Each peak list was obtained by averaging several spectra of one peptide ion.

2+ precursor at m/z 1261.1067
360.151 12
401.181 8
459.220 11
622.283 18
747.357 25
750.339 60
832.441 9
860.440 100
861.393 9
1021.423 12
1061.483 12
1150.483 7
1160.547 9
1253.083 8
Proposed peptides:
1) VMEVYQPDVVVLQC[Carbamidomethyl]GADSLAGDR - fairly confident
Modifications: carbamidomethylation on C14
Molecular formula: C107H173N29O37S2
Monoisotopic mass: 2520.1989 Da
Share of listed intensity explained: 48%
Cleavages seen: 8 of 22
Stretches of unproven order: V1-E3, P7-V9, V11-Q13, G15-R23
Peak assignments: {"360.151": "b3", "459.220": "b4", "622.283": "b5", "750.339": "b6", "861.393": "y9", "1021.423": "y10", "1061.483": "b9", "1160.547": "b10"}

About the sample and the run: The sample originates from Zea mays. The spectra were recorded with CID fragmentation.